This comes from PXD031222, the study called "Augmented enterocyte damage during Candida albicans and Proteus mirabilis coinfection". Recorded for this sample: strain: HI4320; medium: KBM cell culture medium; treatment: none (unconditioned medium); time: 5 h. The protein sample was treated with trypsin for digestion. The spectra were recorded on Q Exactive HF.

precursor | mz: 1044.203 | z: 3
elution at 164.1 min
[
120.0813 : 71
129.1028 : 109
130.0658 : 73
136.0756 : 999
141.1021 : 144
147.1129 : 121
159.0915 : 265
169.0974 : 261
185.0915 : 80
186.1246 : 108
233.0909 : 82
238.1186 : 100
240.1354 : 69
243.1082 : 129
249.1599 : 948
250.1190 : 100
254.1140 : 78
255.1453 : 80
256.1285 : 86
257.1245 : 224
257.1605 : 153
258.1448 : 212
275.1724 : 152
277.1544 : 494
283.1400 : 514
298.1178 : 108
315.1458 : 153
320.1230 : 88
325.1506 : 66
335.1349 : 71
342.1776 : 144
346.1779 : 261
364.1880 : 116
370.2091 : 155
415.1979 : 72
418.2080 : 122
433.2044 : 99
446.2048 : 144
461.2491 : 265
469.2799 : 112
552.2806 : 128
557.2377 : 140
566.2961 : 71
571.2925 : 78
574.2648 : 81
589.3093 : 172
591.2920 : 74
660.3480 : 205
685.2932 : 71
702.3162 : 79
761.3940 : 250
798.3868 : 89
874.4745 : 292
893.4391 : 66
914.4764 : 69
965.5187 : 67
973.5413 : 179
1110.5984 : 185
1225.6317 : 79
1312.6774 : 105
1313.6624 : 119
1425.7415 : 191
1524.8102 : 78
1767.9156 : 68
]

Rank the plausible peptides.
IYSSPANYGAQLVNQVLSDHVLTAQWQK 99%

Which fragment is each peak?
147.11 → y(1)
275.17 → y(2)
461.25 → y(3)
589.31 → y(4)
660.35 → y(5)
761.39 → y(6)
874.47 → y(7)
973.54 → y(8)
1110.60 → y(9)
1225.63 → y(10)
1312.68 → y(11)
1425.74 → y(12)
1524.81 → y(13)
277.15 → b(2)
364.19 → b(3)
129.10 → y(1)-18
257.16 → y(2)-18
258.14 → y(2)-17
346.18 → b(3)-18
433.20 → b(4)-18
249.16 → a(2)
141.10 → internal PA-28
169.10 → internal PA
185.09 → internal SP
238.12 → internal SPA-18
243.11 → internal NQ
256.13 → internal SPA
257.12 → internal GAQ
283.14 → internal PAN
315.15 → internal QW
335.13 → internal NYG
342.18 → internal VNQ
370.21 → internal GAQL
446.20 → internal PANY
574.26 → internal PANYGA
136.08 → Y immonium
159.09 → W immonium

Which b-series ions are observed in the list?
b2 and b3.

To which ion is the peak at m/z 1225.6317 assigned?
The ion y(10) gives the peak at m/z 1225.6317; it corresponds to the last 10 residues (DHVLTAQWQK), charge 1+.

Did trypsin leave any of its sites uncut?
Missed cleavages: none.